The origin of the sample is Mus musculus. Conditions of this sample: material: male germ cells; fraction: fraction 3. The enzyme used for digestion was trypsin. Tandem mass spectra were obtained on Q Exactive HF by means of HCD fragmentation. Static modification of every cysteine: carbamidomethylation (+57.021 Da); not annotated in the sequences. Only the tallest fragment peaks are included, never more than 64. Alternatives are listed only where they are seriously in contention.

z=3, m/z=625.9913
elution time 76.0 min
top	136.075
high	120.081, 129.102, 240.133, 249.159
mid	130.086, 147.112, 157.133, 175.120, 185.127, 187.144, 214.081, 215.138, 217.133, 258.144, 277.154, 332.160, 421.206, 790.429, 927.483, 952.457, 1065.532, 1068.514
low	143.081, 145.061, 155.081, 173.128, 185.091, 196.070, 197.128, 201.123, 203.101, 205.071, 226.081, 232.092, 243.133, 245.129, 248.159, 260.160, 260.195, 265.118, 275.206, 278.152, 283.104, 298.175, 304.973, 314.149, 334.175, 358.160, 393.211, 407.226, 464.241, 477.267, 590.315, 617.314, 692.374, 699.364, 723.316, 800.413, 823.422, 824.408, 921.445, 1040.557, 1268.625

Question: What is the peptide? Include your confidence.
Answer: YITTLEDLHSIENSLK 99%

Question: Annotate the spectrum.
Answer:
Y immonium: 136.075
a2: 249.159
y1-18: 129.102
y1: 147.112
y1-17: 130.086
y7: 790.429
y8: 927.483
b2: 277.154
y5: 590.315
y14^2: 800.413
y12^2: 699.364
int. LED: 358.160
y2: 260.195
y8^2: 464.241
y9: 1040.557

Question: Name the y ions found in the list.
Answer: y1, y2, y5, y7, y8, y9, y12 and y14.

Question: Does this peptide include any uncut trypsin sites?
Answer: No, none.